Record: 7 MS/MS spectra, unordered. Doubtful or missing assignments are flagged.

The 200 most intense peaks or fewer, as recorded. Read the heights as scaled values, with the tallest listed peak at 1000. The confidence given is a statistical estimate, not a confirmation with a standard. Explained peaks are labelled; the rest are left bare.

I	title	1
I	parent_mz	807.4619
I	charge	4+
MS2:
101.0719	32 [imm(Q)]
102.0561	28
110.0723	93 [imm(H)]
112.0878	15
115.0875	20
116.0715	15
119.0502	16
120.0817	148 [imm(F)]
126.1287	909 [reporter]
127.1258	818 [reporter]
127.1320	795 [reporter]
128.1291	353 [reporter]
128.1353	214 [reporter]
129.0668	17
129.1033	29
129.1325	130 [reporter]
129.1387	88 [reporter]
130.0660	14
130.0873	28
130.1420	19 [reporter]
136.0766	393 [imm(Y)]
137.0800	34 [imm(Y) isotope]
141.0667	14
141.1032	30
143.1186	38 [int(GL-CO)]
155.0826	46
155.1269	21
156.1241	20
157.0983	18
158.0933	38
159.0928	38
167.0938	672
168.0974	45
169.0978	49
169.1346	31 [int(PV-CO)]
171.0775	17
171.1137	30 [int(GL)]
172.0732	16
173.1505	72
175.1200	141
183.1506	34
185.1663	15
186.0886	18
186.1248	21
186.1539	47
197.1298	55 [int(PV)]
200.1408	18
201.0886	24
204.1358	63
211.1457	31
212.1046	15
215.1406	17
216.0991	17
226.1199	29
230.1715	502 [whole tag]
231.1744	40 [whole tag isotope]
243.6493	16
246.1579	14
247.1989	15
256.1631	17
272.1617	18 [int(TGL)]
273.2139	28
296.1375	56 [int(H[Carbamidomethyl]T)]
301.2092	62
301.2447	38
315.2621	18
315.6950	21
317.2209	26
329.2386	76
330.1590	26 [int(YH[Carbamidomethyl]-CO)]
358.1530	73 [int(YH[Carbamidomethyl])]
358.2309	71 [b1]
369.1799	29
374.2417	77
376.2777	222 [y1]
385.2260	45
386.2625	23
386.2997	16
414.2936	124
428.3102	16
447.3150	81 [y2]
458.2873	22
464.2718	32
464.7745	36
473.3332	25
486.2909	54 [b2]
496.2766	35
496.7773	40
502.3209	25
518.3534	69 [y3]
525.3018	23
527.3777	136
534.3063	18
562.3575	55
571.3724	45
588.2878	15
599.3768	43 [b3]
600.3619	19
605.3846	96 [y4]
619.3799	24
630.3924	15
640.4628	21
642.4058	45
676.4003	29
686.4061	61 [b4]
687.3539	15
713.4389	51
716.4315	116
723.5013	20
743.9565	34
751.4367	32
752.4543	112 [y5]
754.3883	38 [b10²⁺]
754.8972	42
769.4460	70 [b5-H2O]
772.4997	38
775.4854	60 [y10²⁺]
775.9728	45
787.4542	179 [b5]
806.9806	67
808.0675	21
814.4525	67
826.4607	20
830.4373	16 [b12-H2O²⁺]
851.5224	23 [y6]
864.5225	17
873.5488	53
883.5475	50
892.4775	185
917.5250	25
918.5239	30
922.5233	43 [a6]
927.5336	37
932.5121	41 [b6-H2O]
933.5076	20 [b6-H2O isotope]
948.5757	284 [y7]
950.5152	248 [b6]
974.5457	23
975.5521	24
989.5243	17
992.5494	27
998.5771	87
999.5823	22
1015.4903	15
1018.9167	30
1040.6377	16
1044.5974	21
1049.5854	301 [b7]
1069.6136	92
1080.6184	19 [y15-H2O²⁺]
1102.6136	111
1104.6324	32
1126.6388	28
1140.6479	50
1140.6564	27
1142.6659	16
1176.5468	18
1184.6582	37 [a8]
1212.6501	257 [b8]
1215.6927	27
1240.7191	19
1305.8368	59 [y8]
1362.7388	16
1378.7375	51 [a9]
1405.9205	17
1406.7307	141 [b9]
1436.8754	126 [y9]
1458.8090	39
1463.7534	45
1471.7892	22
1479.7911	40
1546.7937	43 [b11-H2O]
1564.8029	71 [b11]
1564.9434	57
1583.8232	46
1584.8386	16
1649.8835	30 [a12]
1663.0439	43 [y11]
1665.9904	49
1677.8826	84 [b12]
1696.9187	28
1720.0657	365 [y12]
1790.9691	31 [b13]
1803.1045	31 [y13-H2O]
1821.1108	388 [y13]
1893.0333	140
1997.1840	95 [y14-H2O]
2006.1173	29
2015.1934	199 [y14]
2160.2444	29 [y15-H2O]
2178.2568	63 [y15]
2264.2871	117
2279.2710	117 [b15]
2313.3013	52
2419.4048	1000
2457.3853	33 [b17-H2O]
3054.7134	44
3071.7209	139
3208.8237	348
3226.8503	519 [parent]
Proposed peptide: [TMT6plex]-QQLSTYVYH[Carbamidomethyl]TGLIMK[TMT6plex]PVFSAAK[TMT6plex]
Probability correct: 0.90
Modifications: a TMT 6/10/11-plex tag on the N-terminus, carbamidomethylation on H9, a TMT 6/10/11-plex tag on K15 and a TMT 6/10/11-plex tag on K22
Molecular formula: C141[13C]12H243N32[15N]3O38S
Precursor error: -0.2 ppm
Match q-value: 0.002
Neutral mass: 3225.818 Da

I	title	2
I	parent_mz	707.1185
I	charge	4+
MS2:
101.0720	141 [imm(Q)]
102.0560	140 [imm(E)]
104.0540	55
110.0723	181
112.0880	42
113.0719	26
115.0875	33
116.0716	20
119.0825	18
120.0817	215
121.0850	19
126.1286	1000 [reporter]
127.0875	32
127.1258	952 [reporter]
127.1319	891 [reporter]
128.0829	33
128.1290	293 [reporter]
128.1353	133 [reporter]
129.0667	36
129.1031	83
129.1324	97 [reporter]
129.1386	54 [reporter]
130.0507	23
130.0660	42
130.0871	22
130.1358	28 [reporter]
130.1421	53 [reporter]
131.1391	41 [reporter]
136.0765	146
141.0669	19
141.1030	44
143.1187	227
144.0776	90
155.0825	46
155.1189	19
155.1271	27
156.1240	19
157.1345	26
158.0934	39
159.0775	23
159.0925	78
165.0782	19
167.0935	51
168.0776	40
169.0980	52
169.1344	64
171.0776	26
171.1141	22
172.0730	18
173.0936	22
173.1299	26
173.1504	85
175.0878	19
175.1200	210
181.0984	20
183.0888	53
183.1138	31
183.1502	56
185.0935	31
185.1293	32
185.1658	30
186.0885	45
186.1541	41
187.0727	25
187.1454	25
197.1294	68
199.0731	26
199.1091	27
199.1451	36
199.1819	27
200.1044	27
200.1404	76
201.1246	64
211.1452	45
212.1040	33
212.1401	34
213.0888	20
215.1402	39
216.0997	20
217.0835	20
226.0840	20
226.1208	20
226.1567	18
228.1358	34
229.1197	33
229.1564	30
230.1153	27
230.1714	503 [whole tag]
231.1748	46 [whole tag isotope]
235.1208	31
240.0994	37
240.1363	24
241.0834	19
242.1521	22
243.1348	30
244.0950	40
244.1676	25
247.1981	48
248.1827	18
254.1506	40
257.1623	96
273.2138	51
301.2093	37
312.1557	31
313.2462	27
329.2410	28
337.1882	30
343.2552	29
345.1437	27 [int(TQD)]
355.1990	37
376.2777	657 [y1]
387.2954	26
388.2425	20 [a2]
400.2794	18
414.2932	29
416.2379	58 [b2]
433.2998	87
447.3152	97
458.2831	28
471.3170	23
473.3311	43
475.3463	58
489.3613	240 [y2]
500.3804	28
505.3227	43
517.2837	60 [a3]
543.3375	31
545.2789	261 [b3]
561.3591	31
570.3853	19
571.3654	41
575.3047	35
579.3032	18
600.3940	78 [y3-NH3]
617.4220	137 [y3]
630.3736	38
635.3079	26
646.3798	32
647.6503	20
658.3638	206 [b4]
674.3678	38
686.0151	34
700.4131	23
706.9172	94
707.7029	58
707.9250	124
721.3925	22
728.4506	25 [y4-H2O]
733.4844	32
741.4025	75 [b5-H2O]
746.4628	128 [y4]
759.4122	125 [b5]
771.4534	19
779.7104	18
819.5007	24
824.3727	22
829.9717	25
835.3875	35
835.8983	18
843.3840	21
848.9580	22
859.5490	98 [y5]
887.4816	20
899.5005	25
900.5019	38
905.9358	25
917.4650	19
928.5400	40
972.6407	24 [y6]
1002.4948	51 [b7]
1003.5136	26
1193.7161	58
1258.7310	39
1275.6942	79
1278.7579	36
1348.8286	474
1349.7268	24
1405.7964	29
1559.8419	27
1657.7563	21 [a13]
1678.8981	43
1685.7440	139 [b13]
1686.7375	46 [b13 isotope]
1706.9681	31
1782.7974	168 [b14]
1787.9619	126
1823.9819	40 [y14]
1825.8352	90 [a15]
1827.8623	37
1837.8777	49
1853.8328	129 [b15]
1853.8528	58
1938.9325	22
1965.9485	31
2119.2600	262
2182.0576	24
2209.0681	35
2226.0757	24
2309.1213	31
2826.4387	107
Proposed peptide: [TMT6plex]-GEEITQDTSTLENPAILEQLK[TMT6plex] and a calcium ion in place of two protons (+37.947 Da), position not fixed by the fragments
Probability correct: 0.90
Neutral mass: 2824.445 Da

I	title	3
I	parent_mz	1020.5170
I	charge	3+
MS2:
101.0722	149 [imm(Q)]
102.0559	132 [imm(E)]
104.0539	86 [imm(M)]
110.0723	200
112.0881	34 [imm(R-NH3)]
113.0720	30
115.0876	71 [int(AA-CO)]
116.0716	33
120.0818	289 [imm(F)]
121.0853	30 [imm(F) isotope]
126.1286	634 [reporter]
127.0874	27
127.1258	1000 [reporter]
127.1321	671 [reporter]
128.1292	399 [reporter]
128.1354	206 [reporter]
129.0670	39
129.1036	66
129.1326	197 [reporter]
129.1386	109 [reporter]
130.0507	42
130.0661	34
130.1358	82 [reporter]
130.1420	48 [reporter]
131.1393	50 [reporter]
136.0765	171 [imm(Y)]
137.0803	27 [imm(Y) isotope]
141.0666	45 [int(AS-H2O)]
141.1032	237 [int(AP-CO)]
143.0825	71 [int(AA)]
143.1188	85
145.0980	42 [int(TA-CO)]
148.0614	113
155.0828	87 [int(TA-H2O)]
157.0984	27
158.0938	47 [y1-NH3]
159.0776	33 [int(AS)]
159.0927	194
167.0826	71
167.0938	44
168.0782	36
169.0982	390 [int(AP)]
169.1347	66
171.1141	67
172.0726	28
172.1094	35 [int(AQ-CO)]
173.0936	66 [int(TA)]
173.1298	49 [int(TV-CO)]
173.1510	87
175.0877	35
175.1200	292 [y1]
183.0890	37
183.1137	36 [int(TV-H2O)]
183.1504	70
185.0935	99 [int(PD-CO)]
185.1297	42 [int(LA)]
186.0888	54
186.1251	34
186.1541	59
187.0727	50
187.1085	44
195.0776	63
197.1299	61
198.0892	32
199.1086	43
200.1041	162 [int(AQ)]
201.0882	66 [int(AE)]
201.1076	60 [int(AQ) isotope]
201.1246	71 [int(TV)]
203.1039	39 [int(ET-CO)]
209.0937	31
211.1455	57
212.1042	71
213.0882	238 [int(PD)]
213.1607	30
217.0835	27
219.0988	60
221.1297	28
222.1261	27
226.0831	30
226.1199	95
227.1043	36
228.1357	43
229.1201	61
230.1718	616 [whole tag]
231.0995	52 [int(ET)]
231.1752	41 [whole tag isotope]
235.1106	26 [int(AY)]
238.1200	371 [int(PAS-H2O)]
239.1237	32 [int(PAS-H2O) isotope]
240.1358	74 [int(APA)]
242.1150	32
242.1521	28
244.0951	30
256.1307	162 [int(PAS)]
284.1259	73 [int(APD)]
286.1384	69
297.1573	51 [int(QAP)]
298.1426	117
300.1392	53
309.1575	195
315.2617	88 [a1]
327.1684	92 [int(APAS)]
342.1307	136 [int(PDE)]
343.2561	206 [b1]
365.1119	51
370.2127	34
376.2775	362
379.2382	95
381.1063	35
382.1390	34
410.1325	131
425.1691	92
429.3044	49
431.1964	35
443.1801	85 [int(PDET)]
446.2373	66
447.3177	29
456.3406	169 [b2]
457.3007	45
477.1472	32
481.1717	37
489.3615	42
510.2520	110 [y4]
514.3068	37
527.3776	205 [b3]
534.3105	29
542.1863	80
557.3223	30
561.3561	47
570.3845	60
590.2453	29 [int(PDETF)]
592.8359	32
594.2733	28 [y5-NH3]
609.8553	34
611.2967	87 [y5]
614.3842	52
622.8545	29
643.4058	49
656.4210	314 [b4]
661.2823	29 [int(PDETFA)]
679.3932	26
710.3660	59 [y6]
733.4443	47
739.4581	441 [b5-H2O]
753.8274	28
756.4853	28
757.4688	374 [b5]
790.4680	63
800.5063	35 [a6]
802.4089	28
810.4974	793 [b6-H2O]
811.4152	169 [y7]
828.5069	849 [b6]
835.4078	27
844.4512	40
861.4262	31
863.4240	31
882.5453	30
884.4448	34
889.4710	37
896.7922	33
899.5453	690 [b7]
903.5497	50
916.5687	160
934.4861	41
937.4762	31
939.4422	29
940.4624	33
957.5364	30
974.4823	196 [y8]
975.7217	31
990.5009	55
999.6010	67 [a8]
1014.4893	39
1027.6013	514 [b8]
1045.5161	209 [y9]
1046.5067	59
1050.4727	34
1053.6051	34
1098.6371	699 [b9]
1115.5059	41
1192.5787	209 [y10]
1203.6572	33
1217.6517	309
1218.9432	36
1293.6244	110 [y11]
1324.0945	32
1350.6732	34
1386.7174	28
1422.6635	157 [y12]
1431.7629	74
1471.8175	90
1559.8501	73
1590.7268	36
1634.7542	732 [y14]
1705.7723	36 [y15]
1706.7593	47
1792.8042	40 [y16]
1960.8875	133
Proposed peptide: [TMT6plex]-ILAETAAQAPASAPDETFAYTVTGFMR picked at isotope +1
Probability correct: 0.99
Modifications: a TMT 6/10/11-plex tag on the N-terminus
Molecular formula: C134[13C]4H213N32[15N]O43S
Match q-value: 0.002
Neutral mass: 3058.529 Da (M+1 peak)

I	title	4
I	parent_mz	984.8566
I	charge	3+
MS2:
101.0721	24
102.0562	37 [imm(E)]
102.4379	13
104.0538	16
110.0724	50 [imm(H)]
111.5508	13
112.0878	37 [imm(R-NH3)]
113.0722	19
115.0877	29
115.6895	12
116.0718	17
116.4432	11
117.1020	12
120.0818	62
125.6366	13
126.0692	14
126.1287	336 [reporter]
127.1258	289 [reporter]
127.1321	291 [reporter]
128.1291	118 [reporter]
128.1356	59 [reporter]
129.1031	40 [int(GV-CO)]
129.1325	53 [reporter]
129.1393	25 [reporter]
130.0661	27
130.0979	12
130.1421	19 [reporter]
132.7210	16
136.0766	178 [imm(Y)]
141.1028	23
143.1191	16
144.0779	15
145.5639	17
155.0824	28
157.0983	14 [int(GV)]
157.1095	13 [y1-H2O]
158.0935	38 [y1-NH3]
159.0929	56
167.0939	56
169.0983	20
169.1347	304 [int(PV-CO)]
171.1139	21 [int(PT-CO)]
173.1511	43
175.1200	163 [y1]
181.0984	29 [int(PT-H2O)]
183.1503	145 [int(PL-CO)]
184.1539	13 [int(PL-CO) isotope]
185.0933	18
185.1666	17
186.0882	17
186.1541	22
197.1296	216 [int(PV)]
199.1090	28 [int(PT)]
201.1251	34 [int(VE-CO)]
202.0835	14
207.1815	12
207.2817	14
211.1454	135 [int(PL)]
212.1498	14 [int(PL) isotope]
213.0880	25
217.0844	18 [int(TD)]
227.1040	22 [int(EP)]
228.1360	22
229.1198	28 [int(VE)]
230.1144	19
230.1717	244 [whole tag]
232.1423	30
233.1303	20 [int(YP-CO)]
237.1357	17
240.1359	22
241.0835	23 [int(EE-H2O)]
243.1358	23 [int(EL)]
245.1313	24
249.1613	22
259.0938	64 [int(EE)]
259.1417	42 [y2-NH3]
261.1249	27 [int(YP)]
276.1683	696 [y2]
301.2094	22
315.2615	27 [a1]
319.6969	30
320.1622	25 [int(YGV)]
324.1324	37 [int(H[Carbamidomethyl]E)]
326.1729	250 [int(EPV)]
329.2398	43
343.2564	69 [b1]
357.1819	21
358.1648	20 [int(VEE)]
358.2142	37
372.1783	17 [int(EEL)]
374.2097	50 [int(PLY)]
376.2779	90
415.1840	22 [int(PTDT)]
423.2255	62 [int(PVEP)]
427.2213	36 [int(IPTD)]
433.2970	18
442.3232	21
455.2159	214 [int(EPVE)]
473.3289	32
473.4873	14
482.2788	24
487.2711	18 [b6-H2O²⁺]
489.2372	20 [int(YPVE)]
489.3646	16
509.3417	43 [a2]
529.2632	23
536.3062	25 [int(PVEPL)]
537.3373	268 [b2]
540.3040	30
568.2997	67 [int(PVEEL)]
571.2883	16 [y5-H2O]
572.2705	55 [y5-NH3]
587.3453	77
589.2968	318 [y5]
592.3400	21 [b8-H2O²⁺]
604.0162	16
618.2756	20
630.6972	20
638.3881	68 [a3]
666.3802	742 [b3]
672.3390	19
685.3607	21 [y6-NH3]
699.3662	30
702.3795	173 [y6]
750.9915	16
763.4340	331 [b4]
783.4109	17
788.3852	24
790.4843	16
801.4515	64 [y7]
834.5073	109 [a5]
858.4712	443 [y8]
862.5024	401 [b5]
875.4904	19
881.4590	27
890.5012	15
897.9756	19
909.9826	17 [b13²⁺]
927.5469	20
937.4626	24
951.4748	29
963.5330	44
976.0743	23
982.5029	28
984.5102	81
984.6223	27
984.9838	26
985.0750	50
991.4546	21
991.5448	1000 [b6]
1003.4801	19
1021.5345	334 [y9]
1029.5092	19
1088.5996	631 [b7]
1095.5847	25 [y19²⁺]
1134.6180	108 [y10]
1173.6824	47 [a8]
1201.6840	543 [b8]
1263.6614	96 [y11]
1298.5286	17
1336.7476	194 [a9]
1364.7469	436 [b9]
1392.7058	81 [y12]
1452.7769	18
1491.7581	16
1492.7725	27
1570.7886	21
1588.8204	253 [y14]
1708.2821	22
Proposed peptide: [TMT6plex]-LH[Carbamidomethyl]EPVEPLYPVEELYGVIPTDTR
Probability correct: 0.75
Neutral mass: 2951.548 Da

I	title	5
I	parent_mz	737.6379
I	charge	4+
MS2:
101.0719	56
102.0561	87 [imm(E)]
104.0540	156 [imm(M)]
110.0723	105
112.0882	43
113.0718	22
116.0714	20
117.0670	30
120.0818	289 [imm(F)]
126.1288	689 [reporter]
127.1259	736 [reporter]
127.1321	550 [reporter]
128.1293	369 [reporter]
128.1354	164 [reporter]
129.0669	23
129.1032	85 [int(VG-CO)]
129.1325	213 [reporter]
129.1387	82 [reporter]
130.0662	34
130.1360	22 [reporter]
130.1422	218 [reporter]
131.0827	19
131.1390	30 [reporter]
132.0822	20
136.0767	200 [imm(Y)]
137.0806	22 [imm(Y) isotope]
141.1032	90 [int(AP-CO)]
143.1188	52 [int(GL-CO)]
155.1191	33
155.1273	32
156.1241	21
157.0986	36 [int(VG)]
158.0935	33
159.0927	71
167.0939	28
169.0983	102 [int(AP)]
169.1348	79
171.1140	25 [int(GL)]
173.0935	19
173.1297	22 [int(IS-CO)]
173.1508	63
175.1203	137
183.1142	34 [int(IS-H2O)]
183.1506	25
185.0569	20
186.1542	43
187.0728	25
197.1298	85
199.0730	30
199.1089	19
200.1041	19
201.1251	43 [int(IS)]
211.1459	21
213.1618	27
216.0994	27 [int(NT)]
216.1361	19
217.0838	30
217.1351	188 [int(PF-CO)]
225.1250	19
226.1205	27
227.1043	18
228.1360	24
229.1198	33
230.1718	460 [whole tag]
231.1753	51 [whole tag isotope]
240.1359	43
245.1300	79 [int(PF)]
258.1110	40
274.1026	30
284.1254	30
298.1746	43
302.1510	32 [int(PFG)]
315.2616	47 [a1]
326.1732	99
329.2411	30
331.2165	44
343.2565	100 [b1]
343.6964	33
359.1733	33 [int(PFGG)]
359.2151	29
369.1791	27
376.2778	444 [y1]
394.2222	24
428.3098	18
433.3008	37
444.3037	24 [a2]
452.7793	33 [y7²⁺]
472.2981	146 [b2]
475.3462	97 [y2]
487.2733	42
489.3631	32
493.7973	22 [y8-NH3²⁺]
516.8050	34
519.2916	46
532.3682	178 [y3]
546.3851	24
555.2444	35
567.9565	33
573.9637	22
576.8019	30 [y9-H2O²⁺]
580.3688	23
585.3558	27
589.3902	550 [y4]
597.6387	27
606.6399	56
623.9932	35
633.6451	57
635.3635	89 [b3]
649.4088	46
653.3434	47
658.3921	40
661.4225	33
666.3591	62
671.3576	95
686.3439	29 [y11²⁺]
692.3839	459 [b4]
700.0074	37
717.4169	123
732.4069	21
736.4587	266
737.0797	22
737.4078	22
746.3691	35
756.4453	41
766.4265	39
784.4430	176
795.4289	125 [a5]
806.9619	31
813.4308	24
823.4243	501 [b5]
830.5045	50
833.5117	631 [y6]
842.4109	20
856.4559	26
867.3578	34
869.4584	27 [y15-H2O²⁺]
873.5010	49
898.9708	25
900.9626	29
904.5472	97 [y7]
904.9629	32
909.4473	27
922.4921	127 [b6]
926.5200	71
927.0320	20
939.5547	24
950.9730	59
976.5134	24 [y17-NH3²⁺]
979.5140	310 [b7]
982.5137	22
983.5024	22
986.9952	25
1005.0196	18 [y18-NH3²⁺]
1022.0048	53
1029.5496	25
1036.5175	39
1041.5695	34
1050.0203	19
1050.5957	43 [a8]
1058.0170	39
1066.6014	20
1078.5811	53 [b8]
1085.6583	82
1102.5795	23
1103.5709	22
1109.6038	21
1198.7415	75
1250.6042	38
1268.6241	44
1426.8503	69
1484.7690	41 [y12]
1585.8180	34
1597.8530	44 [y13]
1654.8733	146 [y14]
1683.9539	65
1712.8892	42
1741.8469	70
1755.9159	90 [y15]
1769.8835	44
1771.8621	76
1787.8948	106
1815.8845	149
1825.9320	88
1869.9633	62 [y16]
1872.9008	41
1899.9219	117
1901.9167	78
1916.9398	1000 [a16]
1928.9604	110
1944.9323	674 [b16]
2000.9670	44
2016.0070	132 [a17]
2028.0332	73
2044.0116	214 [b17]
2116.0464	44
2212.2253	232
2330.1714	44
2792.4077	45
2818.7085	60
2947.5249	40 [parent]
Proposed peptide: [TMT6plex]-LEYGMVGVNTGLISNEVAPFGGVK[TMT6plex] with a calcium ion in place of two protons (+37.947 Da); the site is not settled
Probability correct: 0.90
Neutral mass: 2946.522 Da

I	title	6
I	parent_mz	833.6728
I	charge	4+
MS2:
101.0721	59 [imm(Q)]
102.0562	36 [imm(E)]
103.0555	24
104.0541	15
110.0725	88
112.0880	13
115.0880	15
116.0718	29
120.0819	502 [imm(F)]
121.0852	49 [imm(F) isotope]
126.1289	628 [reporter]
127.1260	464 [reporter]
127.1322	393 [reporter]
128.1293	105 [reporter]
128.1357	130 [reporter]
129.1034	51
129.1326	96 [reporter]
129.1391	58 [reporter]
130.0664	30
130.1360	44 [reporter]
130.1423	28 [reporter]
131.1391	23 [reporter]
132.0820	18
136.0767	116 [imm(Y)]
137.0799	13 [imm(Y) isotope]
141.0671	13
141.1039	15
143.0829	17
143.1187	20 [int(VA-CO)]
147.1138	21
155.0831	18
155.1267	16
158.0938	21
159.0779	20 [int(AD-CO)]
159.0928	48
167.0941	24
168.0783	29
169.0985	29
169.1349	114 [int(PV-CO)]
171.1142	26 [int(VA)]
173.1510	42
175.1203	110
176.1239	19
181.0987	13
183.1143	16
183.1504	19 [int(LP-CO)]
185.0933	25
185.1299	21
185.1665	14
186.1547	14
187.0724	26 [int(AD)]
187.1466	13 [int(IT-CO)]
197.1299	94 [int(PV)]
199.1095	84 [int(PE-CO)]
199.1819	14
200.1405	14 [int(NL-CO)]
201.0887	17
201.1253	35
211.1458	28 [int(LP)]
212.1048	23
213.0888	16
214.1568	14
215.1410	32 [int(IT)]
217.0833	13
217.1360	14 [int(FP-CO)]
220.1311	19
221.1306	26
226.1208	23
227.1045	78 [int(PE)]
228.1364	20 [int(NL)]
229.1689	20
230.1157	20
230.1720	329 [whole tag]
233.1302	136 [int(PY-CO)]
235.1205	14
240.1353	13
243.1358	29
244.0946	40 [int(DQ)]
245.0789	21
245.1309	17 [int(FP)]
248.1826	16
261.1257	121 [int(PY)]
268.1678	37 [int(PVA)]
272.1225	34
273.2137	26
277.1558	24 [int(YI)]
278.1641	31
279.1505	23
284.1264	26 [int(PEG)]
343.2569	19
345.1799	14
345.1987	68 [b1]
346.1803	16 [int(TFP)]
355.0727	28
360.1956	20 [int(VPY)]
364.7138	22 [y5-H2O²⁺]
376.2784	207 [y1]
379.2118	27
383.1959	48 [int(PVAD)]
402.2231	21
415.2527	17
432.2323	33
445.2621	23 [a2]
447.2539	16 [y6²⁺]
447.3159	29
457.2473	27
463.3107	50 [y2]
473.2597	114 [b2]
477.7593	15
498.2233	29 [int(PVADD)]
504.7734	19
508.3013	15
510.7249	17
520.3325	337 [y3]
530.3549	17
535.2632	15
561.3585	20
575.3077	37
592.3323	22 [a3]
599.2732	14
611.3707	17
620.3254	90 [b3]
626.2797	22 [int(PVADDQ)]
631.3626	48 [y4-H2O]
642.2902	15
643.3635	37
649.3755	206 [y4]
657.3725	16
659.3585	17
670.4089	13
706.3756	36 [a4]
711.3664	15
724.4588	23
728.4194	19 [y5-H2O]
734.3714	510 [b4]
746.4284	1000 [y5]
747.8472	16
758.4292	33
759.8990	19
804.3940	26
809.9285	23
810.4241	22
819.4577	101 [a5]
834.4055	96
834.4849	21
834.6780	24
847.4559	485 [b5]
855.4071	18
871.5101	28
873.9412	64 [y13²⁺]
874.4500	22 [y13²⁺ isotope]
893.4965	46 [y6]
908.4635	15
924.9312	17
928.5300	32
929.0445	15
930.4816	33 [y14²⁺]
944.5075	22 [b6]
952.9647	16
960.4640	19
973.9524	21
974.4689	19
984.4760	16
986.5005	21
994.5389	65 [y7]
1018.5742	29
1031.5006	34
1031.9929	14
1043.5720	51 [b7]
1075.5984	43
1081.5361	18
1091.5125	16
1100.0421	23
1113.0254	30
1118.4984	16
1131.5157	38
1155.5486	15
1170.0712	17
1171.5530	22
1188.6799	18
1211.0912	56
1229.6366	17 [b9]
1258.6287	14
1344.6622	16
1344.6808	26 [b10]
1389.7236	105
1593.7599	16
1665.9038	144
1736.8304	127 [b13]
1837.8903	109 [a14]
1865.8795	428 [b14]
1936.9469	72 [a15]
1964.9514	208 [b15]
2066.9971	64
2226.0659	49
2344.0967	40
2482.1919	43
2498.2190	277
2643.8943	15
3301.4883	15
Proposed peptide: [TMT6plex]-DQFNLPVADDQLEEVPYITFPEGSK[TMT6plex] + a sodium ion in place of a proton (+21.982 Da) (site open)
Probability correct: 0.60
Not ruled out: [TMT6plex]-DQFNIPVADDQLEEVPYITFPEGSK[TMT6plex] with a sodium ion in place of a proton (+21.982 Da); the site is not settled - 0.30
Leucine and isoleucine cannot be told apart here.
Neutral mass: 3330.662 Da

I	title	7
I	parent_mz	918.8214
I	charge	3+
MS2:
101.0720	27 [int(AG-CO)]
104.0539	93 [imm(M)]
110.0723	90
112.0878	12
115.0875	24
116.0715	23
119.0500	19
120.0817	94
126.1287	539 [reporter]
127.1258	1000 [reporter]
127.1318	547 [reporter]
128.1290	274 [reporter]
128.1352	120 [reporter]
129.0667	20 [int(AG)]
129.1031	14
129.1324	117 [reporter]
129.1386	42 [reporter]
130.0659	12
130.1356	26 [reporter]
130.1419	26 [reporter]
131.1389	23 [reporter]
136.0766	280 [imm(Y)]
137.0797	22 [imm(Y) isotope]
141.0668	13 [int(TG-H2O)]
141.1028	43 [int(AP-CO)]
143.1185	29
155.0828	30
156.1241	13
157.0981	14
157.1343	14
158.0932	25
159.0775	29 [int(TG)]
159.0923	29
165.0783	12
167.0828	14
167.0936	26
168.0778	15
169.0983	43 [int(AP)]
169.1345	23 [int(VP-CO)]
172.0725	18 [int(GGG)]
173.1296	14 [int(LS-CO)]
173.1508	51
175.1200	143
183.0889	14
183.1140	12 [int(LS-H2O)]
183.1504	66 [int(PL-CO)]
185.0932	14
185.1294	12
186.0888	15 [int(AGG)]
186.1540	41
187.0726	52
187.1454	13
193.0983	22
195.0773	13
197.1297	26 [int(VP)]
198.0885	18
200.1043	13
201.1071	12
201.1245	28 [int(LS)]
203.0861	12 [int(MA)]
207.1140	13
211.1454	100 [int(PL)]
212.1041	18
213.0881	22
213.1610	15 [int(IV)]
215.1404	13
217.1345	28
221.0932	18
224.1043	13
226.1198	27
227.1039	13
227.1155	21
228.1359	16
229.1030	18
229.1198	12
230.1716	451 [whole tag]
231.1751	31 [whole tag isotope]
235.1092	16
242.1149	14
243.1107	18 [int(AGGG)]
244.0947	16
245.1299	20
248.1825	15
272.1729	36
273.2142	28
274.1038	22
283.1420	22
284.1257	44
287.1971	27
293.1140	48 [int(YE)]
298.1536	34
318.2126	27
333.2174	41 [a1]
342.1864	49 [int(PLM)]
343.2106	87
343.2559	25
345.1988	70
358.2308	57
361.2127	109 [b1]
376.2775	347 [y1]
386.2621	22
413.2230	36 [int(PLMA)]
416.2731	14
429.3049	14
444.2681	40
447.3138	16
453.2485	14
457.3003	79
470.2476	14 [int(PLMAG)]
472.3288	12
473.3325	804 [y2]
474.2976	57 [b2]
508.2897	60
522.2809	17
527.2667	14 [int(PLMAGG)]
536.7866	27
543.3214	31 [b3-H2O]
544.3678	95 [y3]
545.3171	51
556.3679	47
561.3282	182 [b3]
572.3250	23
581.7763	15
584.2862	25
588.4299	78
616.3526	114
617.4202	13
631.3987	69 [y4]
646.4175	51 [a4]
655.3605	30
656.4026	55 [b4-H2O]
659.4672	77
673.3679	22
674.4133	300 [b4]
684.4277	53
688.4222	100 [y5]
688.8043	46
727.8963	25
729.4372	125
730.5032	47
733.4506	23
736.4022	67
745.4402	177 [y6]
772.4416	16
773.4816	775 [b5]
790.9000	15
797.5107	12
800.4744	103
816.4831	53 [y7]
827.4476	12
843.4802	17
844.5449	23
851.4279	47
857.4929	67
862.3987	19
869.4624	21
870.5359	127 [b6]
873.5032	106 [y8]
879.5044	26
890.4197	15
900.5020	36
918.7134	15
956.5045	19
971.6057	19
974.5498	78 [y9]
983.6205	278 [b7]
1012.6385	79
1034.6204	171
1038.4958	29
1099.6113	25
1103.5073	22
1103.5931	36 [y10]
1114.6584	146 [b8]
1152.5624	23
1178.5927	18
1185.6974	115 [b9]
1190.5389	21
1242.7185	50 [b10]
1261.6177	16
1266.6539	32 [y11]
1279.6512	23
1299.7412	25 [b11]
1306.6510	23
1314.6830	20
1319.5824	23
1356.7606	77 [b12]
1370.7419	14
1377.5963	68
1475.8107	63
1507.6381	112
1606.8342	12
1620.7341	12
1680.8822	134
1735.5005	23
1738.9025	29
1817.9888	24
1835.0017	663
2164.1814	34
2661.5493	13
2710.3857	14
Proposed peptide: [TMT6plex]-MLSIVPLMAGGGMYETGAGGSAPK[TMT6plex] picked at isotope +1
Probability correct: 0.99
Modifications: a TMT 6/10/11-plex tag on the N-terminus and a TMT 6/10/11-plex tag on K24
Molecular formula: C115[13C]8H203N27[15N]2O35S3
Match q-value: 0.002
Neutral mass: 2753.442 Da (M+1 peak)

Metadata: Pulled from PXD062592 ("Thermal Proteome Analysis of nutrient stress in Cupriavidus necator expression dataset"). Derived from Cupriavidus necator H16. Digested with trypsin. Spectra were acquired on Q Exactive. Charge deconvolution was applied to those fragments whose charge was readable.